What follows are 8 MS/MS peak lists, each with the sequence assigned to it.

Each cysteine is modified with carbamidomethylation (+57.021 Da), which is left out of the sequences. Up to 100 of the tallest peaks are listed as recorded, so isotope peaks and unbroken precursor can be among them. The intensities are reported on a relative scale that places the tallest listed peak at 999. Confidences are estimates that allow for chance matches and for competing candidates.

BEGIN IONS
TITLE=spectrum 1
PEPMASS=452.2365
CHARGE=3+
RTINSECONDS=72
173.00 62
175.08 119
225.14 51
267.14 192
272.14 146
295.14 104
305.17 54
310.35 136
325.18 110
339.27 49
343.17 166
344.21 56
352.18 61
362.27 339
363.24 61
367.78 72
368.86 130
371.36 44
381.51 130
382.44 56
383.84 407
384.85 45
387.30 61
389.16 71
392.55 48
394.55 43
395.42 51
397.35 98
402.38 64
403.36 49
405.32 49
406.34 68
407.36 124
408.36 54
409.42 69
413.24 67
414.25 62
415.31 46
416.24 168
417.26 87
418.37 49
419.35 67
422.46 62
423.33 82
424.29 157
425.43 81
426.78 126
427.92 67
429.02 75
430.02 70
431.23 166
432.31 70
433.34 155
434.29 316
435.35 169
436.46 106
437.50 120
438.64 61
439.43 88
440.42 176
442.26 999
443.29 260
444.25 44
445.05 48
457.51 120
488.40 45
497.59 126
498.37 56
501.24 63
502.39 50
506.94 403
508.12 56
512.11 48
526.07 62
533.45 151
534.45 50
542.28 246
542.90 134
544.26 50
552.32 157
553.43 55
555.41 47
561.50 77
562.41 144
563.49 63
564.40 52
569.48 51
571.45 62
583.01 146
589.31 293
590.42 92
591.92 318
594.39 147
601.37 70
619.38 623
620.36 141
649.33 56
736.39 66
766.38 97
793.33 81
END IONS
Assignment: GDVAVFFGLSGTGK
Reliability: very high, 99%
Other contenders: none close
Share of listed intensity explained: 50%
Peak identities:
| m/z | ion |
|---|---|
| 442.26 | b5 |
| 619.38 | y7 |
| 383.84 | y8(2+) |
| 506.94 | y10(2+) |
| 362.27 | y4 |
| 591.92 | y12(2+) |
| 589.31 | b6 |
| 443.29 | b5 isotope |
| 542.28 | y11(2+) |
| 431.23 | y5-H2O |
| 343.17 | b4 |
| 424.29 | b5-H2O |
| 272.14 | b3 |
| 562.41 | y6 |
| 620.36 | y7 isotope |
| 310.35 | y7(2+) |
| 368.86 | b7(2+) |
| 457.51 | y9(2+) |
| 325.18 | b4-H2O |
| 397.35 | b8(2+) |
| 766.38 | y8 |
| 590.42 | b6 isotope |
| 793.33 | b8 |
| 736.39 | b7 |
| 563.49 | y6 isotope |
| 173.00 | b2 |
| 363.24 | y4 isotope |
| 649.33 | y13(2+) |
| 305.17 | y3 |

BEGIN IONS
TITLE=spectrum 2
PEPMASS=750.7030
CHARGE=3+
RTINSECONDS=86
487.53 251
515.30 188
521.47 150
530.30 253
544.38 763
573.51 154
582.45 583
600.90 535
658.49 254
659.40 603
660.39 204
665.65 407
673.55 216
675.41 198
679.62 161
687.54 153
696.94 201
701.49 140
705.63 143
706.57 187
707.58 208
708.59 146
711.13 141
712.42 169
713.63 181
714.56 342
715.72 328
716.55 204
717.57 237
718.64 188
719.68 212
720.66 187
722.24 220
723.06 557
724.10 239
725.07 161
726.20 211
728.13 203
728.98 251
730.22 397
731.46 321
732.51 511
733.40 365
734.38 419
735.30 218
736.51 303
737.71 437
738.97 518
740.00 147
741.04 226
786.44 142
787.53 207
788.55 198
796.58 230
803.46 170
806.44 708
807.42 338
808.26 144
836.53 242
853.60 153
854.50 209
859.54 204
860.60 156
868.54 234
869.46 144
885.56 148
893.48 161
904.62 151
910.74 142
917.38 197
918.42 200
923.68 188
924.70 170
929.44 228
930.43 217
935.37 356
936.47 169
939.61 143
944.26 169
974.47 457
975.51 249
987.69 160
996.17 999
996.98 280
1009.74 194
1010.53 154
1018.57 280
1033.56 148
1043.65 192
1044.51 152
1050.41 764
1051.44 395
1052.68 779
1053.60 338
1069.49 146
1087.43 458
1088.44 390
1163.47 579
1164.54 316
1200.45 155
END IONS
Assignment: TITQACQNGILDEFDGNLLK
Reliability: very high, 99%
Other contenders: none close
Share of listed intensity explained: 44%
Peak identities:
| m/z | ion |
|---|---|
| 996.17 | b18(2+) |
| 1052.68 | b19(2+) |
| 1050.41 | y9 |
| 544.38 | y5 or b10(2+) |
| 806.44 | y7 |
| 659.40 | y6 |
| 582.45 | y10(2+) |
| 1163.47 | y10 |
| 723.06 | b13(2+) |
| 600.90 | b11(2+) |
| 1087.43 | b10 |
| 974.47 | b9 |
| 1051.44 | y9 isotope |
| 1088.44 | b10 isotope |
| 935.37 | y8 |
| 807.42 | y7 isotope |
| 1164.54 | y10 isotope |
| 1018.57 | y18(2+) |
| 658.49 | b12(2+) or y12-H2O(2+) |
| 975.51 | b9 isotope |
| 868.54 | y15(2+) |
| 796.58 | b14(2+) |
| 660.39 | y6 isotope |
| 675.41 | b6 |
| 917.38 | b8 |
| 515.30 | b5 |
| 803.46 | b7 |
| 936.47 | y8 isotope |
| 1200.45 | b11 |
| 939.61 | b17(2+) |

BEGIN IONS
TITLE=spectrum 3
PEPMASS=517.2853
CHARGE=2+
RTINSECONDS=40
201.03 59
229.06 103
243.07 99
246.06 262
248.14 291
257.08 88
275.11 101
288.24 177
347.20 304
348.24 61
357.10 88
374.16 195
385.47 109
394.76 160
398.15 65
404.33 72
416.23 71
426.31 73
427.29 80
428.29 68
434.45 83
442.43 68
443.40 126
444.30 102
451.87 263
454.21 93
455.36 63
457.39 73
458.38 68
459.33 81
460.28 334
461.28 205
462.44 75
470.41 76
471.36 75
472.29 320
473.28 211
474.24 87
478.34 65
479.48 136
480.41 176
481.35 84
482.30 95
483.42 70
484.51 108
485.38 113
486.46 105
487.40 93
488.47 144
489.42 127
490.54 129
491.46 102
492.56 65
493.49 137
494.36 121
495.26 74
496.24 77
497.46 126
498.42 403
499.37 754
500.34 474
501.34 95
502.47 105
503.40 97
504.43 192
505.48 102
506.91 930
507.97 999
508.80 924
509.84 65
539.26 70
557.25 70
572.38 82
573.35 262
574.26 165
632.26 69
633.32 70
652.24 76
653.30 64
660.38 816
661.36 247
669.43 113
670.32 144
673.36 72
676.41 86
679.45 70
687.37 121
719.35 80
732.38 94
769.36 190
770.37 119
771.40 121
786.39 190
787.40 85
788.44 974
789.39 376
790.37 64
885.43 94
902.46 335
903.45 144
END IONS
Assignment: MNQSLLVTK
Reliability: very high, 99%
Other contenders: none close
Share of listed intensity explained: 41%
Peak identities:
| m/z | ion |
|---|---|
| 507.97 | prec-H2O(2+) |
| 788.44 | y7 |
| 660.38 | y6 |
| 789.39 | y7 isotope |
| 902.46 | y8 |
| 460.28 | y4 |
| 347.20 | y3 |
| 248.14 | y2 |
| 451.87 | y8(2+) |
| 246.06 | b2 |
| 573.35 | y5 |
| 661.36 | y6 isotope |
| 374.16 | b3 |
| 786.39 | b7 |
| 769.36 | b7-NH3 |
| 394.76 | y7(2+) |
| 903.45 | y8 isotope |
| 670.32 | b6-NH3 |
| 687.37 | b6 |
| 771.40 | y7-NH3 |
| 770.37 | b7-NH3 isotope |
| 229.06 | b2-NH3 |
| 885.43 | y8-NH3 |
| 357.10 | b3-NH3 |
| 787.40 | b7 isotope |
| 557.25 | b5-NH3 |

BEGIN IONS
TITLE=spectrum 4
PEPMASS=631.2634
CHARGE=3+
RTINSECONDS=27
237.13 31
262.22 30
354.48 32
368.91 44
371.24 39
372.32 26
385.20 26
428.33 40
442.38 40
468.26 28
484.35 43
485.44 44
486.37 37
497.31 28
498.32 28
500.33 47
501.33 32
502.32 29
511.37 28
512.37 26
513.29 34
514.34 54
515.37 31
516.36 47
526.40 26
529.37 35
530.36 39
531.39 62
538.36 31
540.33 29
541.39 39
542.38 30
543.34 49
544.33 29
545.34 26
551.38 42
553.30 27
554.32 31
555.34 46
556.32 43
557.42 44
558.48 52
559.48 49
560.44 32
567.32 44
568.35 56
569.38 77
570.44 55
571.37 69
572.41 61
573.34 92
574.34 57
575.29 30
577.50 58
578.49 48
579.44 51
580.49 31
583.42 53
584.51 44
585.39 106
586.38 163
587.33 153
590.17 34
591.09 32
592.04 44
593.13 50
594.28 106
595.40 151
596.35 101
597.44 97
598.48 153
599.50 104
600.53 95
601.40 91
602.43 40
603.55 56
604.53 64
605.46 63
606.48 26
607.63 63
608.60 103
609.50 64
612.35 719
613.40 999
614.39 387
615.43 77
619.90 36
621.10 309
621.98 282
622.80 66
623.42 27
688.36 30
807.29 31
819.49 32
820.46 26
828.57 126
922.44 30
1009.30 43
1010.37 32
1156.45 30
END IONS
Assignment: VHAQHYFSDDNGSDGDK
Reliability: high, 90%
Other contenders: none close
Share of listed intensity explained: 8%
Peak identities:
| m/z | ion |
|---|---|
| 598.48 | y16(3+) |
| 828.57 | y15(2+) |
| 573.34 | b5 |
| 1009.30 | y10 |
| 1010.37 | y10 isotope |
| 237.13 | b2 |
| 807.29 | y8 |
| 262.22 | y2 |
| 1156.45 | y11 |
| 922.44 | y9 |

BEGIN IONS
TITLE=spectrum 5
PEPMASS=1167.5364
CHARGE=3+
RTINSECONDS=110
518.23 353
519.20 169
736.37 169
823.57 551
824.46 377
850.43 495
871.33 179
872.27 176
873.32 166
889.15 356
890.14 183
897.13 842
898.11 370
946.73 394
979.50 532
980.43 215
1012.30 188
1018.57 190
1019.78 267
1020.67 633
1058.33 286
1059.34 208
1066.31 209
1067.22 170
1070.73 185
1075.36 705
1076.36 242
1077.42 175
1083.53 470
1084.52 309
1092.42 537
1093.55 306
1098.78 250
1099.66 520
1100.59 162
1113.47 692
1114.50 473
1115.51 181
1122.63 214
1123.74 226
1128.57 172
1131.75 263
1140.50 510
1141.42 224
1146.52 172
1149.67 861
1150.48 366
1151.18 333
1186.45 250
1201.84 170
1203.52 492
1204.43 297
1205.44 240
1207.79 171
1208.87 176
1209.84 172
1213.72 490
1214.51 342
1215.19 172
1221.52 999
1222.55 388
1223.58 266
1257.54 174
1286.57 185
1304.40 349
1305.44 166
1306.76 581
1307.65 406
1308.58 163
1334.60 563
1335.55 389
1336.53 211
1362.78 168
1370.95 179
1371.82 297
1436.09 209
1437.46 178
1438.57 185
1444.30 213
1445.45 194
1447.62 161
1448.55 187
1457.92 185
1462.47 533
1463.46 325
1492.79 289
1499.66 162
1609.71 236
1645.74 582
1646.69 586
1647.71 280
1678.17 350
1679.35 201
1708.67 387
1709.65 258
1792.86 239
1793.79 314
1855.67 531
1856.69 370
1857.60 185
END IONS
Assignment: ENSDDAQEWQTGTFVM(+15.99)PTLIELENFAELEK
Reliability: very high, 99%
Other contenders: none close
Share of listed intensity explained: 56%
Peak identities:
| m/z | ion |
|---|---|
| 1221.52 | y10 |
| 1149.67 | y20(2+) |
| 897.13 | y15(2+) |
| 1075.36 | b9 |
| 1646.69 | y14 isotope |
| 1645.74 | y14 |
| 1306.76 | y22(2+) |
| 1334.60 | y11 |
| 823.57 | y14(2+) |
| 1092.42 | y9 |
| 1462.47 | b13 |
| 979.50 | y8 |
| 1855.67 | b16 |
| 1140.50 | b20(2+) |
| 850.43 | y7 |
| 1203.52 | b10 or y10-H2O |
| 1213.72 | y21(2+) |
| 946.73 | y16(2+) |
| 1335.55 | y11 isotope |
| 1222.55 | y10 isotope |
| 1708.67 | b15 |
| 1856.69 | b16 isotope |
| 889.15 | b8 |
| 518.23 | y4 |
| 1678.17 | b29(2+) |
| 1304.40 | b11 |
| 1463.46 | b13 isotope |
| 1793.79 | y15 isotope |
| 1093.55 | y9 isotope |
| 1058.33 | b9-NH3 |
| 1709.65 | b15 isotope |
| 1186.45 | b10-NH3 |
| 1076.36 | b9 isotope |
| 1792.86 | y15 |
| 1609.71 | b14 |
| 980.43 | y8 isotope |
| 1059.34 | b9-NH3 isotope |
| 1018.57 | b18-H2O(2+) |
| 1070.73 | y18(2+) |
| 890.14 | b8 isotope |
| 871.33 | b8-H2O |
| 736.37 | y6 |
| 1305.44 | b11 isotope |
| 1447.62 | y12 or b25-H2O(2+) |

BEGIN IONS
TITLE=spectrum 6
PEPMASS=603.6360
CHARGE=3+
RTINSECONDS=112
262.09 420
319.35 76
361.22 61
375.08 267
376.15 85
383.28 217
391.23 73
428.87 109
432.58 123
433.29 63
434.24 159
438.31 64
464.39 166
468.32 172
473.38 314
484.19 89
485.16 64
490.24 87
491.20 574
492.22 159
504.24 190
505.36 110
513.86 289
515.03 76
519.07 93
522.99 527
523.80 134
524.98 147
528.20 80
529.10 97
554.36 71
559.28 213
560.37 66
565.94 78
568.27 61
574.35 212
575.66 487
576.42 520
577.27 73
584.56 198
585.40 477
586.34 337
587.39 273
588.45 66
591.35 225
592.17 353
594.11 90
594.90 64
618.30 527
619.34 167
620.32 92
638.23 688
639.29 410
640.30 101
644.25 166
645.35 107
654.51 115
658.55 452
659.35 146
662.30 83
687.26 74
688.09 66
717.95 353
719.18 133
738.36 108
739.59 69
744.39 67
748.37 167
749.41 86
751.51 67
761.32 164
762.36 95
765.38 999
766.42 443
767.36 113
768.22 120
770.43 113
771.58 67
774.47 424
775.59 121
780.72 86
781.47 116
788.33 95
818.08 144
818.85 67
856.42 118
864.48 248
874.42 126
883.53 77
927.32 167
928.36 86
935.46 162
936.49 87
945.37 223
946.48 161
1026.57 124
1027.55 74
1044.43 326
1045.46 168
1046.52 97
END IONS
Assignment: EFGPACVLAVFNELSR
Reliability: very high, 99%
Other contenders: none close
Share of listed intensity explained: 44%
Peak identities:
| m/z | ion |
|---|---|
| 765.38 | y6 |
| 618.30 | y5 |
| 522.99 | b10(2+) |
| 766.42 | y6 isotope |
| 774.47 | b14(2+) |
| 262.09 | y2 |
| 717.95 | b13(2+) |
| 1044.43 | b10 |
| 473.38 | b9(2+) |
| 513.86 | b10-H2O(2+) |
| 375.08 | y3 |
| 864.48 | y7 |
| 945.37 | b9 |
| 383.28 | y6(2+) |
| 574.35 | y10(2+) |
| 504.24 | y4 |
| 468.32 | y8(2+) |
| 1045.46 | b10 isotope |
| 619.34 | y5 isotope |
| 644.25 | b12-H2O(2+) or b6-H2O |
| 761.32 | b7 |
| 935.46 | y8 |
| 946.48 | b9 isotope |
| 524.98 | y9(2+) |
| 818.08 | b15(2+) |
| 874.42 | b8 |
| 654.51 | y11(2+) |
| 738.36 | y13(2+) |
| 762.36 | b7 isotope |
| 484.19 | b5-H2O |
| 936.49 | y8 isotope |
| 376.15 | y3 isotope |
| 662.30 | b6 |

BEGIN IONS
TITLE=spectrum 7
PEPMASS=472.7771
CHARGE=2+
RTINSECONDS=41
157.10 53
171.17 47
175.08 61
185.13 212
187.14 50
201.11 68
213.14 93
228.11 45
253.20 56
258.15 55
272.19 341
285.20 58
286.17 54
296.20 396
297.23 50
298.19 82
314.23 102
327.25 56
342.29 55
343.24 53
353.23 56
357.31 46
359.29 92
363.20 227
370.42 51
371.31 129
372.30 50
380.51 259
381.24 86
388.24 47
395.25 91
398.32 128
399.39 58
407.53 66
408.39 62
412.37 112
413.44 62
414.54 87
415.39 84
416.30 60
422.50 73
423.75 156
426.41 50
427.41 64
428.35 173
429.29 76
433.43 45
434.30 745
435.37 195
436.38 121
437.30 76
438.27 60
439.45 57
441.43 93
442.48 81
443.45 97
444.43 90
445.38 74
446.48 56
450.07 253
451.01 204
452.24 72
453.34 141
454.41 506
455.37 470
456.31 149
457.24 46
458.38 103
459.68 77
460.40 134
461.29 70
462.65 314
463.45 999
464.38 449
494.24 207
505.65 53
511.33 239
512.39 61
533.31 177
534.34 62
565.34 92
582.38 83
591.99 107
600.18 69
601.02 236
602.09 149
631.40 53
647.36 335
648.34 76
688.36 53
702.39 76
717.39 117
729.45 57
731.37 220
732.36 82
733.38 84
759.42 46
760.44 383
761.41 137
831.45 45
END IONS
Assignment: LALNVASTR
Reliability: very high, 99%
Other contenders: none close
Share of listed intensity explained: 33%
Peak identities:
| m/z | ion |
|---|---|
| 463.45 | prec-H2O(2+) |
| 434.30 | y4 |
| 760.44 | y7 |
| 647.36 | y6 |
| 511.33 | b5 |
| 363.20 | y3 |
| 185.13 | b2 |
| 435.37 | y4 isotope |
| 533.31 | y5 |
| 761.41 | y7 isotope |
| 412.37 | b4 |
| 565.34 | b6-NH3 |
| 395.25 | b4-NH3 |
| 582.38 | b6 |
| 298.19 | b3 |
| 648.34 | y6 isotope |
| 534.34 | y5 isotope |
| 175.08 | y1 |
| 512.39 | b5 isotope |
| 831.45 | y8 |

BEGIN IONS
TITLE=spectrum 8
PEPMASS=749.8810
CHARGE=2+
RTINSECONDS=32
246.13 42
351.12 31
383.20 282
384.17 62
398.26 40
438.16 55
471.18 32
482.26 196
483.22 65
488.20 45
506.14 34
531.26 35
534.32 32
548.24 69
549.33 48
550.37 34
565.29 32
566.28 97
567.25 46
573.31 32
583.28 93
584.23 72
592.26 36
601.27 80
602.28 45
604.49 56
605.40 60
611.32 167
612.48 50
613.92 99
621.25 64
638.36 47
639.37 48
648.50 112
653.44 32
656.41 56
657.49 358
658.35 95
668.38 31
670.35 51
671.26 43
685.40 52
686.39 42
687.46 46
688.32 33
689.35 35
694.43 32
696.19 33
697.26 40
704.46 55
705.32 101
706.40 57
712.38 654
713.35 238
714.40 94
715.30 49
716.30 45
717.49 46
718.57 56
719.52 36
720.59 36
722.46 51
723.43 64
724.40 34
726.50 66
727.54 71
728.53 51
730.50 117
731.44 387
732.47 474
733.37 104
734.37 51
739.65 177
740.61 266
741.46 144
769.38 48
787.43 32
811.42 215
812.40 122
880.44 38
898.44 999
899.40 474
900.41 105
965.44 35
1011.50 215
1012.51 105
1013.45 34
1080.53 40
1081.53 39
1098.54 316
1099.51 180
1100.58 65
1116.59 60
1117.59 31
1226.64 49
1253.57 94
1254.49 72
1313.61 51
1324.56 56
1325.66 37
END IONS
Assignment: GQSQSISVTEVHAR
Reliability: very high, 99%
Other contenders: none close
Share of listed intensity explained: 58%
Peak identities:
| m/z | ion |
|---|---|
| 898.44 | y8 |
| 712.38 | y6 |
| 899.40 | y8 isotope |
| 657.49 | y12(2+) |
| 1098.54 | y10 |
| 383.20 | y3 |
| 740.61 | prec-H2O(2+) |
| 713.35 | y6 isotope |
| 811.42 | y7 |
| 1011.50 | y9 |
| 482.26 | y4 |
| 611.32 | y5 |
| 812.40 | y7 isotope |
| 648.50 | y12-H2O(2+) |
| 1012.51 | y9 isotope |
| 613.92 | y11(2+) |
| 1253.57 | b12 |
| 583.28 | b6-H2O |
| 601.27 | b6 |
| 1254.49 | b12 isotope |
| 483.22 | y4 isotope |
| 1116.59 | b11 |
| 1324.56 | b13 |
| 670.35 | b7-H2O |
| 1313.61 | y12 |
| 612.48 | y5 isotope |
| 1226.64 | y11 |
| 769.38 | b8-H2O |
| 488.20 | b5 |
| 246.13 | y2 |
| 1080.53 | y10-H2O |
| 880.44 | y8-H2O |
| 1325.66 | b13 isotope |
| 688.32 | b7 |
| 694.43 | y6-H2O |
| 573.31 | a6 |
| 787.43 | b8 |
| 471.18 | b5-NH3 |
| 1117.59 | b11 isotope |

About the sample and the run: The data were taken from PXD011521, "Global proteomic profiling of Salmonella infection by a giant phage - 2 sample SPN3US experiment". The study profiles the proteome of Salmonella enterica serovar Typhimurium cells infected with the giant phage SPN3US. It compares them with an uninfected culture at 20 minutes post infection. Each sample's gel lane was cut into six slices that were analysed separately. Protease for the digest: trypsin. Instrument for these spectra: LTQ Orbitrap Velos. Fragment tolerance: 0.5 m/z.